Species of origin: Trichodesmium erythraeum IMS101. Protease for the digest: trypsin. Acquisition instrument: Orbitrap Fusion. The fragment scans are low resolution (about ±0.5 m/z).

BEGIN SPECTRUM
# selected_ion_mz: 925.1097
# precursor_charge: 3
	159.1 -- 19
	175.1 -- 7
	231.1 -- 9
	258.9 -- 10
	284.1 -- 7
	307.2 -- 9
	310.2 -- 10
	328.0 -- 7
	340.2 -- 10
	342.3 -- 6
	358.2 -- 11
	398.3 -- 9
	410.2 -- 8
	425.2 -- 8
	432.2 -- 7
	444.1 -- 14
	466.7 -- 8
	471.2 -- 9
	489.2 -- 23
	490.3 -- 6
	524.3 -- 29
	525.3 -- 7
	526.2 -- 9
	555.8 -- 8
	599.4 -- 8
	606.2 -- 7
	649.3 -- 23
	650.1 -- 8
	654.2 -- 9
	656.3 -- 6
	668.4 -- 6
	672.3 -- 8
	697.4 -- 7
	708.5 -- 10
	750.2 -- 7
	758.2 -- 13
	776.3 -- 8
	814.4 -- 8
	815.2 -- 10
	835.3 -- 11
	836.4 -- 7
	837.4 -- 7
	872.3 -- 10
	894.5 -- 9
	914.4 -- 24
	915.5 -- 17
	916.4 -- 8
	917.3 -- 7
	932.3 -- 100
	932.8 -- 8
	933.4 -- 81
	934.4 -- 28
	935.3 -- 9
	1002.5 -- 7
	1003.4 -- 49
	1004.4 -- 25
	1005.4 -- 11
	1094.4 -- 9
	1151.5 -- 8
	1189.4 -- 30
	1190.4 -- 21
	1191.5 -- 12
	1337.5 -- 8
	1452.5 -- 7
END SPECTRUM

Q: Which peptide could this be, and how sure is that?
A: EEVLESNIPVLVDFWAPWC(cam)GPC(cam)R, probability 99%

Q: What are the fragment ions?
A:
mz,ion
175.1,y1 +R
432.2,y3 +PC(cam)
489.2,y4 +G
649.3,y5 +C(cam)
835.3,y6 +W
932.3,y7 +P
466.7,y7++
1003.4,y8 +A
1189.4,y9 +W
776.3,y12++ +VDF
258.9,b2 +EE
358.2,b3 +V
471.2,b4 +L
914.4,b8
555.8,b10++ +PV
340.2,b3-H2O
231.1,a2
159.1,immonium W
490.3,y4 13C
836.4,y6 13C
915.5,b8 13C
1004.4,y8 13C
1190.4,y9 13C